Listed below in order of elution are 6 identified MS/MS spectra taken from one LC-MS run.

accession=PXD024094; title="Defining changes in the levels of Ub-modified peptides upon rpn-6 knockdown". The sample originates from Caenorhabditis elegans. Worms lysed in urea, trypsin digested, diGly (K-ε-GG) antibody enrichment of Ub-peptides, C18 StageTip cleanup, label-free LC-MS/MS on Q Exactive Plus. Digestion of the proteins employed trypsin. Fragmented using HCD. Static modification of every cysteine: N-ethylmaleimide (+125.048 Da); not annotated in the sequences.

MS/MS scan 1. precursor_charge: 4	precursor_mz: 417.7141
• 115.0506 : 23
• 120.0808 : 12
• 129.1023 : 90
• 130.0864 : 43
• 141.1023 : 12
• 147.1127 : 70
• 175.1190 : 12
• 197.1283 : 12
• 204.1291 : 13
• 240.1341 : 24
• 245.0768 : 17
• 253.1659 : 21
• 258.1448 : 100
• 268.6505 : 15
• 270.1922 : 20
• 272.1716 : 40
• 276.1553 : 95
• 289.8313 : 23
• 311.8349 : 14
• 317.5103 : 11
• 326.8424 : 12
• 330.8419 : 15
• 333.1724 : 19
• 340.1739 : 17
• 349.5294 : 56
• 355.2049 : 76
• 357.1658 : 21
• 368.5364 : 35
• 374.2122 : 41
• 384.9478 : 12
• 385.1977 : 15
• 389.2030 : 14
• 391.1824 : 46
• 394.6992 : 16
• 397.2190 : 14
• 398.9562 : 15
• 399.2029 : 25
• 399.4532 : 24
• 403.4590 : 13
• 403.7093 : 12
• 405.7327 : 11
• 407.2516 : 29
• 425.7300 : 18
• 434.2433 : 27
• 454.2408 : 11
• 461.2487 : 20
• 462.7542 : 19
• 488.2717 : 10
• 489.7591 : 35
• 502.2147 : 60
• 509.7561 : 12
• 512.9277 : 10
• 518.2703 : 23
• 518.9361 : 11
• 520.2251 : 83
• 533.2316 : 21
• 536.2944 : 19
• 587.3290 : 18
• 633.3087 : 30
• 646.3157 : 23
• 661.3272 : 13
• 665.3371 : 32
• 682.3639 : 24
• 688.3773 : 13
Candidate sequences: {"LRHEEK(gg)QIEDEK": 0.99}
PTMs: a diglycine remnant of ubiquitin on K6; Calculated mass: 1666.8275 Da; Bond coverage: 10 of 11; Taxon: Caenorhabditis elegans
Peak assignments: y1-H2O = 129.10 | y1-NH3 = 130.09 | y1 = 147.11 | b3^2 = 204.13 | internal ED = 245.08 | b2-NH3 = 253.17 | y2-H2O = 258.14 | b4^2 = 268.65 | b2 = 270.19 | y2 = 276.16 | b5^2 = 333.17 | y3 = 391.18 | b3 = 407.25 | b6^2 = 454.24 | y4-H2O = 502.21 | b7-NH3^2 = 509.76 | b7^2 = 518.27 | y4 = 520.23 | b4 = 536.29 | y5 = 633.31 | b5 = 665.34

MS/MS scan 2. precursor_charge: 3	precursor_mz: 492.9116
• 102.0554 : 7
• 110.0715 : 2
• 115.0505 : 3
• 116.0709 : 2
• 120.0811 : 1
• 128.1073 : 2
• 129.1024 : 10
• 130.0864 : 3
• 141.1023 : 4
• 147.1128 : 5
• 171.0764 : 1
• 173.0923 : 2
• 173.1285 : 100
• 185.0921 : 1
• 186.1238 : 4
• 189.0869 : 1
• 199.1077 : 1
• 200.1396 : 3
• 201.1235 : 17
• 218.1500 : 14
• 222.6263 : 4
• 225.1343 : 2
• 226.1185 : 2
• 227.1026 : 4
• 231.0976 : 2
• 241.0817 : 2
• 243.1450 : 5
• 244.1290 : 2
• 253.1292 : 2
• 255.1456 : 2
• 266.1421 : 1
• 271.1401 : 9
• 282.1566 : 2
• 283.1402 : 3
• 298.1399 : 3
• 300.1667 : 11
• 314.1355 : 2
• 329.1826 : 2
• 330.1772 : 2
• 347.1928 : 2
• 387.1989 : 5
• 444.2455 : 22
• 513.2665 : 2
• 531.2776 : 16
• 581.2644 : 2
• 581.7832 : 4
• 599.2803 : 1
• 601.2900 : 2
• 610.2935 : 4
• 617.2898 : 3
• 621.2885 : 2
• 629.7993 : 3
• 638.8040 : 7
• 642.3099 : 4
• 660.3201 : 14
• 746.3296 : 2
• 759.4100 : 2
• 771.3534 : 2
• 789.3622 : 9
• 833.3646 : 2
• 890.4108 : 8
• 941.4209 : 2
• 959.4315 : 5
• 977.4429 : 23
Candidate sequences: {"SLGK(gg)STEESPEAK": 0.99}
PTMs: a diglycine remnant of ubiquitin on K4; Calculated mass: 1475.7104 Da; Bond coverage: 11 of 12; Taxon: Caenorhabditis elegans
Peak assignments: E immonium = 102.06 | y1-H2O = 129.10 | y1-NH3 = 130.09 | y1 = 147.11 | internal ST-H2O = 171.08 | a2 = 173.13 | internal SP = 185.09 | internal ST = 189.09 | internal PE-CO = 199.11 | y2-H2O = 200.14 | b2 = 201.12 | y2 = 218.15 | y4^2 = 222.63 | internal PE = 227.10 | internal TE = 231.10 | y5^2 = 266.14 | internal PEA = 298.14 | internal GK(gg) = 300.17 | internal ESP = 314.14 | y3-H2O = 329.18 | internal K(gg)S = 330.18 | y3 = 347.19 | internal GK(gg)S = 387.20 | y4 = 444.25 | y5-H2O = 513.27 | y5 = 531.28 | y10-H2O^2 = 601.29 | y10^2 = 610.29 | b11-H2O^2 = 621.29 | y11-H2O^2 = 629.80 | y11^2 = 638.80 | y6-H2O = 642.31 | y6 = 660.32 | y7-H2O = 771.35 | y7 = 789.36 | y8 = 890.41 | y9-H2O = 959.43 | y9 = 977.44

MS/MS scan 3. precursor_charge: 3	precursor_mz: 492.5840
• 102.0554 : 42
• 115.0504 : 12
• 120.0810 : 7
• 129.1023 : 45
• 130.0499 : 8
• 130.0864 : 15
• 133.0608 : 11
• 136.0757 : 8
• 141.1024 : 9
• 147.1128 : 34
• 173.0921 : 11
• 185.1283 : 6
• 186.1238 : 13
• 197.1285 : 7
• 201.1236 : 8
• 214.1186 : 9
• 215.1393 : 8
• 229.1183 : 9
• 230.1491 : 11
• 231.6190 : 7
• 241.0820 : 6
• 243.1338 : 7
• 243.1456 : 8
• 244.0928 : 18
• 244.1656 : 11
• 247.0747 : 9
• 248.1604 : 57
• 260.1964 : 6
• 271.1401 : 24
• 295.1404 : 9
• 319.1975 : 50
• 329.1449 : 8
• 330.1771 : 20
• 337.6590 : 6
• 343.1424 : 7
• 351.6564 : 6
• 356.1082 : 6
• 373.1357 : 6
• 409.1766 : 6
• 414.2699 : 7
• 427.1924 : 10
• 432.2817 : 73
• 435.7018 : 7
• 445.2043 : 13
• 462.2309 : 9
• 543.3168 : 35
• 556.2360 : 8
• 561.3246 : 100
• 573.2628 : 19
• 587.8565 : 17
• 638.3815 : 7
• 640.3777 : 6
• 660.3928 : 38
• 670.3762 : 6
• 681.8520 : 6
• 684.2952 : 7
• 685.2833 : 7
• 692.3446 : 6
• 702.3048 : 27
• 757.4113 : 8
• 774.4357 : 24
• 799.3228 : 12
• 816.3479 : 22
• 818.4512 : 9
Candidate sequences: {"SK(gg)DQENVELATK": 0.99}
PTMs: a diglycine remnant of ubiquitin on K2; Calculated mass: 1474.7264 Da; Bond coverage: 10 of 11; Taxon: Caenorhabditis elegans
Peak assignments: E immonium = 102.06 | y1-H2O = 129.10 | y1-NH3 = 130.09 | y1 = 147.11 | internal AT = 173.09 | internal LA = 185.13 | internal NV-CO = 186.12 | internal VE-CO = 201.12 | internal NV = 214.12 | internal EL-CO = 215.14 | internal VE = 229.12 | y2-H2O = 230.15 | internal EL = 243.13 | internal DQ = 244.09 | y2 = 248.16 | y3 = 319.20 | b2 = 330.18 | b5-NH3^2 = 343.14 | b5^2 = 351.66 | internal DQE = 373.14 | y4-H2O = 414.27 | b3-H2O = 427.19 | y4 = 432.28 | b3 = 445.20 | y5-H2O = 543.32 | b4-NH3 = 556.24 | y5 = 561.32 | b4 = 573.26 | y6 = 660.39 | b5-H2O = 684.30 | b5-NH3 = 685.28 | b5 = 702.30 | y7-NH3 = 757.41 | y7 = 774.44 | b6-NH3 = 799.32 | b6 = 816.35

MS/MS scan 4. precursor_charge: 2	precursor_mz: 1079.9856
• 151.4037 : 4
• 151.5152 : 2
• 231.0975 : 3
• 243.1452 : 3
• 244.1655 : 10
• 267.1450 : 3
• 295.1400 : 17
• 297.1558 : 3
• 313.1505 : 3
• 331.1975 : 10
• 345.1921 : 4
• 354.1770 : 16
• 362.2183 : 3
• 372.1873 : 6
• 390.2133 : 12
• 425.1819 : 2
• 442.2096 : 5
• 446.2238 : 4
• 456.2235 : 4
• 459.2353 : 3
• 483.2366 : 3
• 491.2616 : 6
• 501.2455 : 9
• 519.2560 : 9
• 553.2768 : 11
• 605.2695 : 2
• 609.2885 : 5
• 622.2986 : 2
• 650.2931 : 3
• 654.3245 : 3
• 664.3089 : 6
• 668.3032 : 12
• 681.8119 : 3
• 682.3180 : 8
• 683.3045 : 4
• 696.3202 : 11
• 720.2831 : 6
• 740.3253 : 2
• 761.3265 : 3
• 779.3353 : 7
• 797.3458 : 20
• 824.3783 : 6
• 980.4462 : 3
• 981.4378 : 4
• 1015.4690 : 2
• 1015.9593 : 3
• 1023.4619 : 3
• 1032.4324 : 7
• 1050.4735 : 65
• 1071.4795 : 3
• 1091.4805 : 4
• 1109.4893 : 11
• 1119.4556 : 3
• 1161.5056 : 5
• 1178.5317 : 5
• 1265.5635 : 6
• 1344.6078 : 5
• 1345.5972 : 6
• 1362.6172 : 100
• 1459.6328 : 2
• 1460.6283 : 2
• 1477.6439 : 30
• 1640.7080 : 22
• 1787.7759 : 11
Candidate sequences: {"(ac)-SK(gg)FYDPSQPEQSYDSPK": 0.99}
PTMs: acetylation on the N-terminus and a diglycine remnant of ubiquitin on K2; Calculated mass: 2157.9491 Da; Bond coverage: 14 of 16; Taxon: Caenorhabditis elegans
Peak assignments: y2 = 244.17 | internal PSQ-H2O = 295.14 | internal PSQ = 313.15 | y3 = 331.20 | b2-H2O = 354.18 | internal K(gg)F-CO = 362.22 | b2 = 372.19 | internal K(gg)F = 390.21 | y4 = 446.22 | a3 = 491.26 | b3-H2O = 501.25 | b3 = 519.26 | internal K(gg)FY = 553.28 | y5 = 609.29 | a4 = 654.32 | b4-H2O = 664.31 | internal K(gg)FYD = 668.30 | y12^2 = 681.81 | b4 = 682.32 | y6 = 696.32 | internal PEQSYD = 720.28 | b5-H2O = 779.34 | b5 = 797.35 | y7 = 824.38 | b7 = 981.44 | y16^2 = 1015.47 | y9 = 1050.47 | b8-H2O = 1091.48 | b8 = 1109.49 | y10-NH3 = 1161.51 | y10 = 1178.53 | y11 = 1265.56 | y12-H2O = 1344.61 | y12-NH3 = 1345.60 | y12 = 1362.62 | y13-H2O = 1459.63 | y13-NH3 = 1460.63 | y13 = 1477.64 | y14 = 1640.71 | y15 = 1787.78

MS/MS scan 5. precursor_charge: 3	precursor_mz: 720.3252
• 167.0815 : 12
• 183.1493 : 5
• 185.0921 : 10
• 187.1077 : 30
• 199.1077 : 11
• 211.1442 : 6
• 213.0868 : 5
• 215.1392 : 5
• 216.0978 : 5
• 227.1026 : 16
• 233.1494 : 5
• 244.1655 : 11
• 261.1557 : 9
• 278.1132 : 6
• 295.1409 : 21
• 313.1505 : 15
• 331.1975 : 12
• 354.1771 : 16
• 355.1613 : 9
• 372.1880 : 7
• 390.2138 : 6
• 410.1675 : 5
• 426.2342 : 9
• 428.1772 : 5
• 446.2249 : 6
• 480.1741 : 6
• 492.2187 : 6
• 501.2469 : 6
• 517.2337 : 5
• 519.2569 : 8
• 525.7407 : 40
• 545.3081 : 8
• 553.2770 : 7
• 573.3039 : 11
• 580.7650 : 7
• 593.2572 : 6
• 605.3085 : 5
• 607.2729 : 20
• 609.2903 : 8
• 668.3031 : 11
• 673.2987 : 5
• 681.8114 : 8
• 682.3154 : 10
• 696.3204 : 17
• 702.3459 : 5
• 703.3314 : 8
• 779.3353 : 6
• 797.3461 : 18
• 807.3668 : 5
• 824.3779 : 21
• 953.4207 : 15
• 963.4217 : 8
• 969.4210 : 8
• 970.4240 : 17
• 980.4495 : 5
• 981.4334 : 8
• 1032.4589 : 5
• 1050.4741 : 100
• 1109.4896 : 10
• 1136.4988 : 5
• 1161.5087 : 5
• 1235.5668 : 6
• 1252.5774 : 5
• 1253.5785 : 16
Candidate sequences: {"(ac)-SK(gg)FYDPSQPEQSYDSPK": 0.99}
PTMs: acetylation on the N-terminus and a diglycine remnant of ubiquitin on K2; Calculated mass: 2157.9491 Da; Bond coverage: 13 of 16; Taxon: Caenorhabditis elegans
Peak assignments: internal PS-H2O = 167.08 | internal PS = 185.09 | internal PE-CO = 199.11 | internal DP = 213.09 | internal SQ = 216.10 | internal PE = 227.10 | y2 = 244.17 | internal PSQ-H2O = 295.14 | internal PSQ = 313.15 | y3 = 331.20 | b2-H2O = 354.18 | b2-NH3 = 355.16 | b2 = 372.19 | internal K(gg)F = 390.21 | internal DPSQ = 428.18 | y4 = 446.22 | b3-H2O = 501.25 | b3 = 519.26 | y9^2 = 525.74 | internal K(gg)FY = 553.28 | y10-H2O^2 = 580.77 | y5 = 609.29 | b10^2 = 668.30 | y12-NH3^2 = 673.30 | y12^2 = 681.81 | b4 = 682.32 | y6 = 696.32 | b5-H2O = 779.34 | b5 = 797.35 | y7 = 824.38 | y8 = 953.42 | b7-H2O = 963.42 | b7 = 981.43 | y9-H2O = 1032.46 | y9 = 1050.47 | b8 = 1109.49 | y10-NH3 = 1161.51

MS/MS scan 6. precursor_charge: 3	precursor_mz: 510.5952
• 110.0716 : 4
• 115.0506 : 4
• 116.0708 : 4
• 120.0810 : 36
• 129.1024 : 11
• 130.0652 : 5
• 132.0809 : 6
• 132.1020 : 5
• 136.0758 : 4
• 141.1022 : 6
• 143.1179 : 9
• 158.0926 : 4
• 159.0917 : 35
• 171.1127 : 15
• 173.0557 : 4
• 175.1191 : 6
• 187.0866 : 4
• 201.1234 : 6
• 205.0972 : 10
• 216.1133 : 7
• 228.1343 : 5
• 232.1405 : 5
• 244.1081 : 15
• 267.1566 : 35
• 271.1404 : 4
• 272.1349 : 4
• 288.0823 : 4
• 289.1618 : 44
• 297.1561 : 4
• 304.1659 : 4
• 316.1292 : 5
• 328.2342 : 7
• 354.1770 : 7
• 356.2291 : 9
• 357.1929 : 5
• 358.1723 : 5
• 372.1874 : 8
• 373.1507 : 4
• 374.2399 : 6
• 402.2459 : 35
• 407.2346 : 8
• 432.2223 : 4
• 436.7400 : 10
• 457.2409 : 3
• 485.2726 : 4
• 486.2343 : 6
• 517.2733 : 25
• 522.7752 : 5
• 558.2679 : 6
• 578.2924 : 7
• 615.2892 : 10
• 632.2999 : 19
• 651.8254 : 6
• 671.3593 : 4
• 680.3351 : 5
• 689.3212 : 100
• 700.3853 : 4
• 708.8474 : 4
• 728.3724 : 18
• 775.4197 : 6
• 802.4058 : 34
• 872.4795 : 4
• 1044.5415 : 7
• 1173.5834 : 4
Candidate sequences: {"IGWEK(gg)IGDDLGGR": 0.99}
PTMs: a diglycine remnant of ubiquitin on K5; Calculated mass: 1528.7634 Da; Bond coverage: 12 of 12; Taxon: Caenorhabditis elegans
Peak assignments: internal GG = 115.05 | a2 = 143.12 | y1-NH3 = 158.09 | W immonium = 159.09 | b2 = 171.11 | internal GD = 173.06 | y1 = 175.12 | internal GW-CO = 216.11 | internal LGG = 228.13 | y2 = 232.14 | internal GW = 244.11 | y3-NH3 = 272.13 | internal GDD = 288.08 | y3 = 289.16 | internal WE = 316.13 | internal K(gg)I-CO = 328.23 | internal EK(gg)-H2O = 354.18 | internal K(gg)I = 356.23 | b3 = 357.19 | internal EK(gg) = 372.19 | internal GWE = 373.15 | y4 = 402.25 | internal EK(gg)I = 485.27 | b4 = 486.23 | y5 = 517.27 | y9^2 = 522.78 | internal WEK(gg) = 558.27 | y10-H2O^2 = 578.29 | internal GWEK(gg) = 615.29 | y6 = 632.30 | y11^2 = 680.34 | y7 = 689.32 | y12^2 = 708.85 | b5 = 728.37 | y8 = 802.41 | y9 = 1044.54 | y10 = 1173.58